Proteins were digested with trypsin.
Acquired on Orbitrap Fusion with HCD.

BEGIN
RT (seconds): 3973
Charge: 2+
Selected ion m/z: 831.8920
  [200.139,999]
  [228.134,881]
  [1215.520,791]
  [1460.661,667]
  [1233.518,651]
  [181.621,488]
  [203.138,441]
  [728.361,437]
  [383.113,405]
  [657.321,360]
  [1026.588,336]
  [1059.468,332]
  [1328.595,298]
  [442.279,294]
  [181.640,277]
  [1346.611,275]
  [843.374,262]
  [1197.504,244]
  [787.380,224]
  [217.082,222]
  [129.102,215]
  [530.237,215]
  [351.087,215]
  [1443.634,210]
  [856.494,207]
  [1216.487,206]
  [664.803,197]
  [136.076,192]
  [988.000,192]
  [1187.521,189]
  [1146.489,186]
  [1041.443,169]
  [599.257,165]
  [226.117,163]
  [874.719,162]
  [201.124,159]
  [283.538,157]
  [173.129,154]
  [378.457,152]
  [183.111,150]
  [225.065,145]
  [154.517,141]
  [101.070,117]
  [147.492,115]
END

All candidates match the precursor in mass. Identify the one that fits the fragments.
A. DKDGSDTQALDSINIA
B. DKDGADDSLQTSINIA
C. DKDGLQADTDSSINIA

C

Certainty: 0.99
Peaks accounted for:
- internal IN-CO, 200.139
- internal IN, 228.134
- b12-H2O, 1215.520
- b14, 1460.661
- b12, 1233.518
- y2, 203.138
- b7, 728.361
- b6, 657.321
- b10, 1059.468
- b13-H2O, 1328.595
- b13, 1346.611
- b8, 843.374
- b15++, 787.380
- internal DT, 217.082
- b10++, 530.237
- b14-NH3, 1443.634
- b12-NH3, 1216.487
- b13-H2O++, 664.803
- b11, 1146.489
- b10-H2O, 1041.443
- b2-H2O, 226.117
- internal SI, 201.124
- internal SI-CO, 173.129
- Q immonium, 101.070